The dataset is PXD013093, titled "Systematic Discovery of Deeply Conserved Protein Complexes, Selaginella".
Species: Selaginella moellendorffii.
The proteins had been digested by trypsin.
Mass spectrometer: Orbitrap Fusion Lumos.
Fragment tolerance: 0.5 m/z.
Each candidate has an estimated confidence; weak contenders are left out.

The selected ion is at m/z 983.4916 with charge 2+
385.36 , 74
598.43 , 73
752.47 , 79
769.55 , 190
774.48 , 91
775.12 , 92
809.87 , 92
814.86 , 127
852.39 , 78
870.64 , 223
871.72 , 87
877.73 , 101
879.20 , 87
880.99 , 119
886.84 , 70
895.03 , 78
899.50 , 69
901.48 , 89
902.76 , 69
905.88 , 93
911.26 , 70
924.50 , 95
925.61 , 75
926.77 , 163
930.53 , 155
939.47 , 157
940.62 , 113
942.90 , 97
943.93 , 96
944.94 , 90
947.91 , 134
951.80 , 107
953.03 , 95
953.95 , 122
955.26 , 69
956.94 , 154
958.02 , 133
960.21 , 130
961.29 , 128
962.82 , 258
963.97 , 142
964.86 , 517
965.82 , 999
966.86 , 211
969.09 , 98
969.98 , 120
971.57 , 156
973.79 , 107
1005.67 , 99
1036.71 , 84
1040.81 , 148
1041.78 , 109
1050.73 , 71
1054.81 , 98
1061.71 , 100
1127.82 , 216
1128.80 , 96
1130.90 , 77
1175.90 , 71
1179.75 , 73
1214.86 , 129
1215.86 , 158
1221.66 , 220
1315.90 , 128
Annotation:
769.55: y7
870.64: y8
1040.81: y10
1127.82: y11
1214.86: y12
1315.90: y13
926.77: b9
1179.75: b12-H2O
965.82: b10-H2O or y9-H2O
871.72: y8 isotope
1041.78: y10 isotope
1128.80: y11 isotope
Proposed peptide: FTVTTTTSSGLTFTSTGTR (confidence 90%)
Calculated monoisotopic mass: 1964.9691 Da | Mass error: -0.2 ppm | Cleavages seen: 6 of 18 | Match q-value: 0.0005 | Protein: Uncharacterized protein (SELMODRAFT_156847, D8SN26) | Precursor neutral mass: 1964.969 Da